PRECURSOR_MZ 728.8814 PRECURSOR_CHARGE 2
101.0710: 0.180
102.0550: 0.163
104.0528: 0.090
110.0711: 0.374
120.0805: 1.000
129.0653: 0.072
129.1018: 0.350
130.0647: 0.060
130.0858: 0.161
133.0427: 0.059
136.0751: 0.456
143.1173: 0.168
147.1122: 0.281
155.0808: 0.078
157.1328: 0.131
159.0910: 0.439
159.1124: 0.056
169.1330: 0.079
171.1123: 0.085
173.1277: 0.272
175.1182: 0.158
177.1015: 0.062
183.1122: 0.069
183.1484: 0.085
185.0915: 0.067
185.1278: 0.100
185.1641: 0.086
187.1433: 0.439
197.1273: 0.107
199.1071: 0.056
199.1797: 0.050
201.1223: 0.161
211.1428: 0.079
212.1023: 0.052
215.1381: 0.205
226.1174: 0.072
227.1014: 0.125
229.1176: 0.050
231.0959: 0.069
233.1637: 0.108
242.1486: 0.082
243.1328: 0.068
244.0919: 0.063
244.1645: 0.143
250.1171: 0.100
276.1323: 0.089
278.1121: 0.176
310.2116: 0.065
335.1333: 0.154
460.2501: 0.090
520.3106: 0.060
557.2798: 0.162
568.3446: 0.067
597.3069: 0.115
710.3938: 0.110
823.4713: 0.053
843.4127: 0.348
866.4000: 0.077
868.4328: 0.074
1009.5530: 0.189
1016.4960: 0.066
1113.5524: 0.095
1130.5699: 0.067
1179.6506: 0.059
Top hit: NYGIWLLHSTPR
Certainty: fairly high
Theoretical neutral mass: 1455.7623 Da
Precursor error: -9.6 ppm
Bonds covered: 8 of 11
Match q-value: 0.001
Organism: Sparus aurata
Neutral mass: 1455.748 Da
Identified fragments:
101.0710: 0.180 ?
102.0550: 0.163 ?
104.0528: 0.090 ?
110.0711: 0.374 imm H
120.0805: 1.000 ?
129.0653: 0.072 ?
129.1018: 0.350 ?
130.0647: 0.060 ?
130.0858: 0.161 ?
133.0427: 0.059 ?
136.0751: 0.456 imm Y
143.1173: 0.168 ?
147.1122: 0.281 ?
155.0808: 0.078 ?
157.1328: 0.131 ?
159.0910: 0.439 imm W
159.1124: 0.056 ?
169.1330: 0.079 ?
171.1123: 0.085 ?
173.1277: 0.272 ?
175.1182: 0.158 y1+
177.1015: 0.062 ?
183.1122: 0.069 ?
183.1484: 0.085 ?
185.0915: 0.067 ?
185.1278: 0.100 ?
185.1641: 0.086 ?
187.1433: 0.439 ?
197.1273: 0.107 ?
199.1071: 0.056 ?
199.1797: 0.050 ?
201.1223: 0.161 ?
211.1428: 0.079 ?
212.1023: 0.052 ?
215.1381: 0.205 ?
226.1174: 0.072 ?
227.1014: 0.125 ?
229.1176: 0.050 ?
231.0959: 0.069 ?
233.1637: 0.108 ?
242.1486: 0.082 ?
243.1328: 0.068 ?
244.0919: 0.063 ?
244.1645: 0.143 ?
250.1171: 0.100 a2+
276.1323: 0.089 ?
278.1121: 0.176 b2+
310.2116: 0.065 ?
335.1333: 0.154 b3+
460.2501: 0.090 y4+
520.3106: 0.060 ?
557.2798: 0.162 ?
568.3446: 0.067 ?
597.3069: 0.115 y5+
710.3938: 0.110 y6+
823.4713: 0.053 y7+
843.4127: 0.348 ?
866.4000: 0.077 ?
868.4328: 0.074 ?
1009.5530: 0.189 y8+
1016.4960: 0.066 ?
1113.5524: 0.095 ?
1130.5699: 0.067 ?
1179.6506: 0.059 y10+

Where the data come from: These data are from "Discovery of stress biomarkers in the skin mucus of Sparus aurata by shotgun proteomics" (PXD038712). Taxonomy: Sparus aurata. Cleaved with trypsin. Instrument used: Q Exactive.